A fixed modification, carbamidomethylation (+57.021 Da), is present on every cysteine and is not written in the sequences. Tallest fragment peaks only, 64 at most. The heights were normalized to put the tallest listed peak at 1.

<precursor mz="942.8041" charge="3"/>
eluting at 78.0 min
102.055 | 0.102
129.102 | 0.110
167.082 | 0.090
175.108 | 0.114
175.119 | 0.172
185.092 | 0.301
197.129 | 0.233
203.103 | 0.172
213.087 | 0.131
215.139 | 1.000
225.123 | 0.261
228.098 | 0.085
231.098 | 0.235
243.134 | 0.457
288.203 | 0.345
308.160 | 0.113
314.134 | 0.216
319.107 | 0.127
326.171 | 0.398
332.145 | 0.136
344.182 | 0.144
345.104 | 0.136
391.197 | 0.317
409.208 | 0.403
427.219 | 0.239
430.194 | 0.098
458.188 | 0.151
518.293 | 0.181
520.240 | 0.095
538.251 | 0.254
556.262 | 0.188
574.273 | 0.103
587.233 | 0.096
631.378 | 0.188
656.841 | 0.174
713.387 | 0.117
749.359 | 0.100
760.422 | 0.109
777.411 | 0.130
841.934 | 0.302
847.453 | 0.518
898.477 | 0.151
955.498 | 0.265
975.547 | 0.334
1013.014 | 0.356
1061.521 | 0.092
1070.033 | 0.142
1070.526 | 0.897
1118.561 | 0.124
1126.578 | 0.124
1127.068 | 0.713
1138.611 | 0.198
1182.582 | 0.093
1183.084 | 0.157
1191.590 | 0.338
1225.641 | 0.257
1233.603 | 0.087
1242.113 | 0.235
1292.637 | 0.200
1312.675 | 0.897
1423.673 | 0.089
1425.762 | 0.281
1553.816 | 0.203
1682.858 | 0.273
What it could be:
1. ELTTEIDN(+0.98)NIEQISSYKSEITELR - probable
2. ELTTEIDNN(+0.98)IEQISSYKSEITELR - unlikely
Same sequence; the site is what is uncertain.
Monoisotopic mass: 2825.3818 Da | Error: +3.1 ppm | Explained intensity: 84% | Backbone bonds with an ion: 21 of 23 | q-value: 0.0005 | Protein match: Keratin, type I cytoskeletal 10 (KRT10, P13645) | Protein positions: 346-369 | Protein's organism: Homo sapiens | Measured neutral mass: 2825.390 Da | Residues the ladder does not order: E1-L2, T21-E22
Annotated peaks (top candidate): 102.055 a1 | 175.108 TT-CO internal | 175.119 y1 | 185.092 TT-H2O internal | 203.103 TT internal | 213.087 TE-H2O internal | 215.139 a2 | 225.123 b2-H2O | 231.098 TE internal | 243.134 b2 | 288.203 y2 | 314.134 TTE-H2O internal | 326.171 b3-H2O | 332.145 TTE internal | 344.182 b3 | 345.104 DN(+0.98)N internal | 427.219 b4-H2O | 458.188 IDN(+0.98)N internal | 518.293 y4 | 556.262 b5-H2O | 574.273 b5 | 631.378 y5 | 656.841 y11(2+) | 713.387 y12(2+) | 760.422 y6 | 777.411 y13(2+) | 841.934 y14(2+) | 847.453 y7 | 898.477 y15(2+) | 955.498 y16(2+) | 975.547 y8 | 1013.014 y17(2+) | 1061.521 y18-H2O(2+) | 1070.526 y18(2+) | 1118.561 y19-NH3(2+) | 1127.068 y19(2+) | 1138.611 y9 | 1182.582 y20-H2O(2+) | 1183.084 y20-NH3(2+) | 1191.590 y20(2+) | 1225.641 y10 | 1233.603 y21-NH3(2+) | 1242.113 y21(2+) | 1292.637 y22(2+) | 1312.675 y11 | 1425.762 y12 | 1553.816 y13 | 1682.858 y14

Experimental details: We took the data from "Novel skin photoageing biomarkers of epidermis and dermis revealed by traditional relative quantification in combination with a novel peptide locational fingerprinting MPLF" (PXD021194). The sample was sourced from Homo sapiens. The sample: material: skin epidermis. Proteolytic enzyme: trypsin. MS instrument: Q Exactive | fragmentation: HCD.